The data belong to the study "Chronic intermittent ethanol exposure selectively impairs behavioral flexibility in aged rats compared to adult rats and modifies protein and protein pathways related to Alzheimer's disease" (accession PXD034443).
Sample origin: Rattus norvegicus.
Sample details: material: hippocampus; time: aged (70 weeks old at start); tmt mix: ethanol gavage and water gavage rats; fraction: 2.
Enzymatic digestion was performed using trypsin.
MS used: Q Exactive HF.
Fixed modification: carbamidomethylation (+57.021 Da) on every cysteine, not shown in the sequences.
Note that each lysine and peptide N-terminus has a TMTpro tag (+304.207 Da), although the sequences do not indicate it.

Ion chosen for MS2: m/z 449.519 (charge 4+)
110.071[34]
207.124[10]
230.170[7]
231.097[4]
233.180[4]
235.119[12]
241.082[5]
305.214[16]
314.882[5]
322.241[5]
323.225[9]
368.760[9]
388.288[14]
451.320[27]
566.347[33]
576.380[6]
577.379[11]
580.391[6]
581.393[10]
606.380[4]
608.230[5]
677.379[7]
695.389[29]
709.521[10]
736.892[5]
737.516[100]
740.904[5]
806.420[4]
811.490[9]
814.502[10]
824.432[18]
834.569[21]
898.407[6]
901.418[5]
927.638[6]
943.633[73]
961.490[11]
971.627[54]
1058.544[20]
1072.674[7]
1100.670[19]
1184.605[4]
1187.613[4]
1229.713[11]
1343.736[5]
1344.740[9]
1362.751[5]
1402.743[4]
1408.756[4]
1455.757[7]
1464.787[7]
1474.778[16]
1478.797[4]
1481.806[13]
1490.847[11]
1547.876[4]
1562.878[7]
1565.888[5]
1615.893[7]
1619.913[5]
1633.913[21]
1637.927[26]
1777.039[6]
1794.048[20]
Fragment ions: b1 737.52; a3 943.63; b3 971.63; imm H 110.07; y2 566.35; y3 695.39; y1 451.32; b2 834.57; y6 1058.54; b4 1100.67; y4 824.43; whole tag 305.21; internal PH 235.12; y5 961.49; b5 1229.71; a1 709.52; internal PH-CO 207.12; b6 1344.74; a4 1072.67; y3-H2O 677.38; internal PHEED 608.23; y4-H2O 806.42
Peptide: KPHEEDK
P(correct): 99%
Not ruled out: none in contention
Calculated monoisotopic mass: 1794.0457 Da
Matched intensity: 62%
Backbone bonds with an ion: 6 of 6
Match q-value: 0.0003
Protein match: Intersectin-1 (Itsn1, Q9WVE9)
Order not fixed by the main ion series: none